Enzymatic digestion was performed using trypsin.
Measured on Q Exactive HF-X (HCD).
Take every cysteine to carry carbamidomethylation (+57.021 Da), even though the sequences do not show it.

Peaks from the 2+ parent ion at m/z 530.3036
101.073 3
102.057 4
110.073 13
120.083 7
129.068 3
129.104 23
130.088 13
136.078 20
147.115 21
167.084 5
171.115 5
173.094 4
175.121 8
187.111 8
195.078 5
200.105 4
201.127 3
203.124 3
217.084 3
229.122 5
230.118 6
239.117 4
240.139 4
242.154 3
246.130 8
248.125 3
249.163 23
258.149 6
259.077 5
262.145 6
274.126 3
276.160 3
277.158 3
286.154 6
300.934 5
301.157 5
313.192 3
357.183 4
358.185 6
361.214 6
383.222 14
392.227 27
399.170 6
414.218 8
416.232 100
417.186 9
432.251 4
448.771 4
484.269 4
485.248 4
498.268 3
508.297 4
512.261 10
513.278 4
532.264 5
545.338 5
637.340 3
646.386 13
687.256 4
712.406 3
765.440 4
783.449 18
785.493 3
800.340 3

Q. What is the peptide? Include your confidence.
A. YIHTLGVEK, probability 0.99

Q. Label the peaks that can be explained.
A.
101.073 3 none
102.057 4 E immonium
110.073 13 H immonium
120.083 7 none
129.068 3 none
129.104 23 y1-H2O
130.088 13 y1-NH3
136.078 20 Y immonium
147.115 21 y1
167.084 5 none
171.115 5 none
173.094 4 none
175.121 8 none
187.111 8 none
195.078 5 none
200.105 4 none
201.127 3 none
203.124 3 none
217.084 3 none
229.122 5 none
230.118 6 none
239.117 4 none
240.139 4 none
242.154 3 none
246.130 8 none
248.125 3 none
249.163 23 a2
258.149 6 y2-H2O
259.077 5 none
262.145 6 none
274.126 3 none
276.160 3 y2
277.158 3 b2
286.154 6 none
300.934 5 none
301.157 5 none
313.192 3 none
357.183 4 none
358.185 6 none
361.214 6 none
383.222 14 y7-H2O 2+
392.227 27 y7 2+
399.170 6 none
414.218 8 b3
416.232 100 none
417.186 9 none
432.251 4 y4
448.771 4 y8 2+
484.269 4 none
485.248 4 none
498.268 3 none
508.297 4 none
512.261 10 none
513.278 4 none
532.264 5 none
545.338 5 y5
637.340 3 none
646.386 13 y6
687.256 4 none
712.406 3 none
765.440 4 y7-H2O
783.449 18 y7
785.493 3 none
800.340 3 none